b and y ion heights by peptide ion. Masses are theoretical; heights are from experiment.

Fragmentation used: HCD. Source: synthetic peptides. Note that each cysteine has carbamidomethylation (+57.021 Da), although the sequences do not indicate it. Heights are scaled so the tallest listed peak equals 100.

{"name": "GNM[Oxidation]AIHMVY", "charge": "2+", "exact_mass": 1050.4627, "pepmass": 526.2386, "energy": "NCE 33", "peak_list": [[172.072, 21, "b2"], [182.081, 100, "y1"], [281.150, 11, "y2"], [319.107, 17, "b3"], [320.647, 13, "b6²⁺"], [412.190, 4, "y3"], [435.702, 2, "b8²⁺"], [503.228, 6, "b5"], [549.249, 18, "y4"], [640.287, 29, "b6"], [662.333, 6, "y5"], [733.370, 8, "y6"], [771.328, 28, "b7"], [870.396, 16, "b8"], [880.406, 10, "y7"]]}

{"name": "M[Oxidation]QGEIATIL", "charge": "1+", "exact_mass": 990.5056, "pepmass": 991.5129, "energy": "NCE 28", "peak_list": [[245.186, 1, "y2"], [276.101, 43, "b2"], [333.123, 14, "b3"], [346.234, 1, "y3"], [417.271, 1, "y4"], [462.165, 100, "b4"], [530.355, 2, "y5"], [575.249, 63, "b5"], [646.286, 34, "b6"], [747.334, 34, "b7"], [860.418, 17, "b8"]]}

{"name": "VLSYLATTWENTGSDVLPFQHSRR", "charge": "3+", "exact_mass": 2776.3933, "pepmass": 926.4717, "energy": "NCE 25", "peak_list": [[175.119, 1, "y1"], [213.160, 18, "b2"], [278.159, 1, "y4²⁺"], [300.192, 8, "b3"], [418.252, 1, "y3"], [463.255, 6, "b4"], [464.249, 9, "y7²⁺"], [520.791, 2, "y8²⁺"], [570.325, 2, "y9²⁺"], [576.339, 5, "b5"], [627.839, 1, "y10²⁺"], [647.376, 3, "b6"], [671.355, 1, "y11²⁺"], [699.865, 2, "y12²⁺"], [748.424, 1, "b7"], [750.389, 2, "y13²⁺"], [807.411, 6, "y14²⁺"], [871.932, 11, "y15²⁺"], [927.491, 100, "y7"], [964.972, 23, "y16²⁺"], [1015.496, 18, "y17²⁺"], [1066.019, 33, "y18²⁺"], [1101.538, 48, "y19²⁺"], [1139.643, 2, "y9"], [1158.080, 20, "y20²⁺"], [1239.612, 8, "y21²⁺"], [1283.128, 31, "y22²⁺"], [1339.670, 4, "y23²⁺"]]}

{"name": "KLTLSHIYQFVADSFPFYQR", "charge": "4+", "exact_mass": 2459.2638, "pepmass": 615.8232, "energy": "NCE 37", "peak_list": [[175.119, 15, "y1"], [242.186, 3, "b2"], [303.178, 4, "y2"], [340.708, 3, "b6²⁺"], [355.685, 30, "y5²⁺"], [397.250, 4, "b7²⁺"], [466.241, 28, "y3"], [478.782, 4, "b8²⁺"], [542.811, 32, "b9²⁺"], [613.309, 36, "y4"], [615.301, 10, "y10²⁺"], [616.345, 58, "b10²⁺"], [665.880, 10, "b11²⁺"], [680.409, 6, "b6"], [701.398, 4, "b12²⁺"], [710.362, 100, "y5"], [758.912, 2, "b13²⁺"], [793.493, 5, "b7"], [857.430, 4, "y6"], [944.462, 4, "y7"], [956.556, 5, "b8"], [1084.615, 7, "b9"], [1231.683, 3, "b10"], [1330.752, 2, "b11"]]}

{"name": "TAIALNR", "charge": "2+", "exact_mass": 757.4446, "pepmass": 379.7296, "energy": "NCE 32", "peak_list": [[173.092, 41, "b2"], [175.119, 35, "y1"], [402.246, 24, "y3"], [473.283, 100, "y4"], [586.367, 77, "y5"], [657.404, 14, "y6"]]}

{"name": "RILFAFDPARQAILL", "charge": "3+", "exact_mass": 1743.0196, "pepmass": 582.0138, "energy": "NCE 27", "peak_list": [[132.102, 17, "y1"], [245.186, 24, "y2"], [270.192, 1, "b2"], [301.195, 1, "b5²⁺"], [358.270, 1, "y3"], [374.729, 1, "b6²⁺"], [383.277, 1, "b3"], [432.242, 2, "b7²⁺"], [441.282, 3, "y8²⁺"], [480.769, 1, "b8²⁺"], [530.345, 2, "b4"], [594.338, 1, "b10²⁺"], [601.382, 8, "b5"], [658.367, 6, "b11²⁺"], [693.886, 37, "b12²⁺"], [713.467, 1, "y6"], [748.450, 2, "b6"], [750.428, 100, "b13²⁺"], [784.504, 1, "y7"], [806.970, 51, "b14²⁺"], [863.477, 14, "b7"], [881.557, 4, "y8"], [996.584, 1, "y9"], [1031.567, 1, "b9"]]}

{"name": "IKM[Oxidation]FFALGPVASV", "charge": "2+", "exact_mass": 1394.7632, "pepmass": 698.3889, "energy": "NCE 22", "peak_list": [[118.086, 6, "y1"], [205.118, 67, "y2"], [242.186, 14, "b2"], [276.155, 42, "y3"], [375.224, 1, "y4"], [389.222, 5, "b3"], [462.754, 2, "b8²⁺"], [472.277, 25, "y5"], [511.281, 13, "b9²⁺"], [529.298, 100, "y6"], [536.290, 10, "b4"], [560.815, 33, "b10²⁺"], [596.333, 56, "b11²⁺"], [639.849, 61, "b12²⁺"], [641.847, 4, "y12²⁺"], [642.382, 30, "y7"], [683.359, 37, "b5"], [713.419, 38, "y8"], [754.396, 34, "b6"], [860.488, 11, "y9"], [867.480, 85, "b7"], [924.501, 23, "b8"], [1007.556, 6, "y10"], [1021.554, 2, "b9"], [1120.622, 42, "b10"], [1154.591, 8, "y11"], [1191.659, 35, "b11"], [1278.692, 2, "b12"], [1282.686, 2, "y12"]]}

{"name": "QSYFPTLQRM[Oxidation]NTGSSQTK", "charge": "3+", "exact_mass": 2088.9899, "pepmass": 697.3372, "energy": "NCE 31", "peak_list": [[147.113, 9, "y1"], [216.098, 12, "b2"], [248.160, 11, "y2"], [376.219, 1, "y3"], [379.161, 13, "b3"], [463.251, 4, "y4"], [526.230, 1, "b4"], [563.269, 4, "y10²⁺"], [607.305, 6, "y6"], [627.299, 9, "y11²⁺"], [683.841, 8, "y12²⁺"], [708.352, 4, "y7"], [734.365, 12, "y13²⁺"], [782.891, 100, "y14²⁺"], [856.425, 22, "y15²⁺"], [937.957, 15, "y16²⁺"], [972.449, 3, "b17²⁺"], [981.473, 7, "y17²⁺"], [1253.590, 1, "y11"]]}